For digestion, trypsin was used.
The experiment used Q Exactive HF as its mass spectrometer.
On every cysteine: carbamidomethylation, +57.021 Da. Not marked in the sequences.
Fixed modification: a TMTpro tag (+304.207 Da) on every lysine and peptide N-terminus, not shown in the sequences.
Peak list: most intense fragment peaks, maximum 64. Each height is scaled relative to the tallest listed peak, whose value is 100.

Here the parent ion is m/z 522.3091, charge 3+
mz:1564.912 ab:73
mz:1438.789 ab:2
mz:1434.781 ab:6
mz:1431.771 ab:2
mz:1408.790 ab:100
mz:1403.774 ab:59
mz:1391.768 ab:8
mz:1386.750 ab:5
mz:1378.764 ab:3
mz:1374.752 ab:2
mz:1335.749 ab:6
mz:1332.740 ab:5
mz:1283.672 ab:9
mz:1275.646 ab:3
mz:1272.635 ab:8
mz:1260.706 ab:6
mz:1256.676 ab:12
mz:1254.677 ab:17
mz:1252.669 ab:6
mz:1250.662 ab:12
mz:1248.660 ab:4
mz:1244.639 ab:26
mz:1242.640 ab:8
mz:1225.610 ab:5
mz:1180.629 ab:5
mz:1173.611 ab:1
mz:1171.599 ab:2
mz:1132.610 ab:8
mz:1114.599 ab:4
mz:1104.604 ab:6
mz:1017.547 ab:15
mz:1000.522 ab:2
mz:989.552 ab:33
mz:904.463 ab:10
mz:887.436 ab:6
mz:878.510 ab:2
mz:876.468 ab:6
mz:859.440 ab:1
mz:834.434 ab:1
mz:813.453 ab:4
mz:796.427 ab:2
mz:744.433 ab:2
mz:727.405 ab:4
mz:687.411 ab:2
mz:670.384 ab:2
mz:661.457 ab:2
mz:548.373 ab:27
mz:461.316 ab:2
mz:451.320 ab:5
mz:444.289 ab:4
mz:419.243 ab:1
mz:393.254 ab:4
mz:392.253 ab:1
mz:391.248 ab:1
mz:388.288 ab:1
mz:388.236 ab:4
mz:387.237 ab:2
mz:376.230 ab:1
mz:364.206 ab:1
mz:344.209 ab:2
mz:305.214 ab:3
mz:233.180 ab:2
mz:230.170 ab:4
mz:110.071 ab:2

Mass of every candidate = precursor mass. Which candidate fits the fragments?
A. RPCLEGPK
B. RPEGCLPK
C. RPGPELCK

Option B: RPEGCLPK. Match counts for b and y ions: 6 for A, 12 for B and 4 for C.

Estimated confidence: 99%
Ion assignments:
intact tag 305.214
b3^2 344.209
b4-NH3^2 364.206
y1 451.320
b1 461.316
y2 548.373
y3 661.457
b3-NH3 670.384
b3 687.411
b4-NH3 727.405
b4 744.433
a5 876.468
y5 878.510
b5-NH3 887.436
b5 904.463
a6 989.552
b6-NH3 1000.522
b6 1017.547
y7 1104.604
b7 1114.599
parent 1564.912